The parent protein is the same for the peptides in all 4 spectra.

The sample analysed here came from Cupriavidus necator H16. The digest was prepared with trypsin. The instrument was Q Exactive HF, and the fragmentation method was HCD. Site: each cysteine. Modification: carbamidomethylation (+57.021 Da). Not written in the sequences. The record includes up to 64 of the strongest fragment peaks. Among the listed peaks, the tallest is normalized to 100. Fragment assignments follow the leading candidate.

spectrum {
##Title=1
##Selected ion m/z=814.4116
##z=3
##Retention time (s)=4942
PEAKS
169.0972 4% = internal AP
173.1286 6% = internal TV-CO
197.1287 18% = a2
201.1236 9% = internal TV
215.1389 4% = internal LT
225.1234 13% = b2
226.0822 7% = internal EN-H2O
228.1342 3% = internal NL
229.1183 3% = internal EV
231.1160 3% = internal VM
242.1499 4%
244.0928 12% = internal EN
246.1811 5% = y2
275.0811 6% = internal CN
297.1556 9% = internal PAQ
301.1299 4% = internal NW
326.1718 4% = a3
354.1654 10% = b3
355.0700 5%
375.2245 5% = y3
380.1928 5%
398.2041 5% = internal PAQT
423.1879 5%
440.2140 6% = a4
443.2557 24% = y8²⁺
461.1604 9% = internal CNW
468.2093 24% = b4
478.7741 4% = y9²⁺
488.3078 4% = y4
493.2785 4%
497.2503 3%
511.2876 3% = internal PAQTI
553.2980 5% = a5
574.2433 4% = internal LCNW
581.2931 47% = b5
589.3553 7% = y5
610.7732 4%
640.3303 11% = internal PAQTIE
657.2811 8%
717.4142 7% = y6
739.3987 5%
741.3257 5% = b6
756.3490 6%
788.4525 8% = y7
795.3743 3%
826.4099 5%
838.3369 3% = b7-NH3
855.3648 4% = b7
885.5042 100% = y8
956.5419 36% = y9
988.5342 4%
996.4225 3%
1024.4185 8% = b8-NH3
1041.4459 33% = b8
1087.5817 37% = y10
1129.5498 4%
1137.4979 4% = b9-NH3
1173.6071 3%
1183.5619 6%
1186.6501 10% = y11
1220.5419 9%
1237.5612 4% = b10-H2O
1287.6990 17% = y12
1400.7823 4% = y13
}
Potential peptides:
- [Gln->pyro-Glu]-QLENLCNWLTVMAPAQTIEVK | 0.99

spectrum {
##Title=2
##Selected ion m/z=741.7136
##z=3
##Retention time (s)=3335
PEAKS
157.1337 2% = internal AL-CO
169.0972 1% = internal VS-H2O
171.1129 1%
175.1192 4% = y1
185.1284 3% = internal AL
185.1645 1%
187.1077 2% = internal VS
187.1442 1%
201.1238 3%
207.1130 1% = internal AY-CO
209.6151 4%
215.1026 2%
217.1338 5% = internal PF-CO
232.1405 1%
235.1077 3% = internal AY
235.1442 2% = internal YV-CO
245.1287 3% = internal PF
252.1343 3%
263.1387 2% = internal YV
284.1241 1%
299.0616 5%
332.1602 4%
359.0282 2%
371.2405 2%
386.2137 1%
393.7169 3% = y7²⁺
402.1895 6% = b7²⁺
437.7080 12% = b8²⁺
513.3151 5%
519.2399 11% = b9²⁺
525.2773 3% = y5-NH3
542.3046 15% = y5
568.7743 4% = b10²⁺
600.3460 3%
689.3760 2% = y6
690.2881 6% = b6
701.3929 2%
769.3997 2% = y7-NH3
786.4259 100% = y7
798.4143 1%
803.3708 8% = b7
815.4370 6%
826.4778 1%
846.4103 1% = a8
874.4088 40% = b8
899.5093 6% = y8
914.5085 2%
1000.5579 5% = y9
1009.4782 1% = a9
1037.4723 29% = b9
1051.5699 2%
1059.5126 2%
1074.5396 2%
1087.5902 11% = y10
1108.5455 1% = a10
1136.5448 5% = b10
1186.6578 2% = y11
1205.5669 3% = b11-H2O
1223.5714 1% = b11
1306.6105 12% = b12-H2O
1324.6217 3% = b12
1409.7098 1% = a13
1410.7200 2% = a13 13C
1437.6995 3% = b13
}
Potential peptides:
- RMSDEALAYVSTLPFPGNVR | 0.99
Probable second peptide in the scan: VDEPTLTMNFCVNTSPLAGR (3+), giving b2 215.1026, y2 232.1405, y5 513.3151, y6 600.3460, y7 701.3929, y8 815.4370, y9 914.5085, y10 1074.5396

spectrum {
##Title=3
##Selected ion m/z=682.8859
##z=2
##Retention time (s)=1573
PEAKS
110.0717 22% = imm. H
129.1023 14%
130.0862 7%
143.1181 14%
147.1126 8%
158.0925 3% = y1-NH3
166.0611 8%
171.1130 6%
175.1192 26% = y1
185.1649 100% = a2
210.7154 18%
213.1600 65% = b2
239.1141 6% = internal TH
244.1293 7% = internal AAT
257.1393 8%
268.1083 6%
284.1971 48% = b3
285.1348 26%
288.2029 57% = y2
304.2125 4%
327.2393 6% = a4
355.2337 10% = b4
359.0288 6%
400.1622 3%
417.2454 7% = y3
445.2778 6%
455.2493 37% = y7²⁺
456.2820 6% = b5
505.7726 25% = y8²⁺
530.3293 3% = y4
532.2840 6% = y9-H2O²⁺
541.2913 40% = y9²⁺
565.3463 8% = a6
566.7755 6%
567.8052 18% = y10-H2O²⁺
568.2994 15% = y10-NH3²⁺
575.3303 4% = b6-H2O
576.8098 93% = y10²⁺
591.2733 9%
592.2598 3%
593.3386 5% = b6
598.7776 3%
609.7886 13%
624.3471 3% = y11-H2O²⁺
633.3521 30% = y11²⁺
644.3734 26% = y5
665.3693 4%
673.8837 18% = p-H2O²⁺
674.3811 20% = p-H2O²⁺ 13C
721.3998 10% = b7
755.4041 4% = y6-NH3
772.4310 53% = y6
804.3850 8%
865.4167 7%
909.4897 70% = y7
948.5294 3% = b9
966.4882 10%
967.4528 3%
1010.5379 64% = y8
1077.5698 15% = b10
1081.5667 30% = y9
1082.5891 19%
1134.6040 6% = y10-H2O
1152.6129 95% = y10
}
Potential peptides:
- VIAATHQNLELR | 0.99

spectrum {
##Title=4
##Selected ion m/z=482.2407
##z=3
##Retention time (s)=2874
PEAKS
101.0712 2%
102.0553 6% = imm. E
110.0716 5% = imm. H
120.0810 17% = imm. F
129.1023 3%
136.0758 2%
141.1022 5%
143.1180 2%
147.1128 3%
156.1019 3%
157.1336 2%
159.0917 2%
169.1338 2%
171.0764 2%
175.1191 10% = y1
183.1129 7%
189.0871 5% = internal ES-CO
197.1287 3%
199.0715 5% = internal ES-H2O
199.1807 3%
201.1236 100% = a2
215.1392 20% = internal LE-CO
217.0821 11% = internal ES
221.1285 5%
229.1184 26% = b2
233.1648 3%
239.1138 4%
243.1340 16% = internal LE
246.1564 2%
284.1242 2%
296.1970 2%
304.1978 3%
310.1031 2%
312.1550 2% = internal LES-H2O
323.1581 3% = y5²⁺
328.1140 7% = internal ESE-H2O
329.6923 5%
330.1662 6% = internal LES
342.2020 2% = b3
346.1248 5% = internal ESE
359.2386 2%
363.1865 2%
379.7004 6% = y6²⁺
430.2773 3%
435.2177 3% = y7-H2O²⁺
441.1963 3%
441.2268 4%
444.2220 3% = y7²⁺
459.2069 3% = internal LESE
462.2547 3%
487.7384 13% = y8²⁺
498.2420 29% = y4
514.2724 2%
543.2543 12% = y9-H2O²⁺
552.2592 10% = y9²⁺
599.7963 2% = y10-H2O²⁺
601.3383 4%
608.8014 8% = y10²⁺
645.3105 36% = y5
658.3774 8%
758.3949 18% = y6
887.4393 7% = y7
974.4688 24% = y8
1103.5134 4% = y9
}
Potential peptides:
- DLLESELFGHER | 0.99

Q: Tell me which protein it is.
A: DNA-binding transcriptional regulator NtrC (ntrC, Q0K993).

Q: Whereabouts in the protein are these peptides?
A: DLLESELFGHER (199-210), VIAATHQNLELR (272-283), RMSDEALAYVSTLPFPGNVR (335-354), QLENLCNWLTVMAPAQTIEVK (355-375).

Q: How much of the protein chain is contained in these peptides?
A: Residues covered: 65; residues in the protein: 515; coverage: 13%.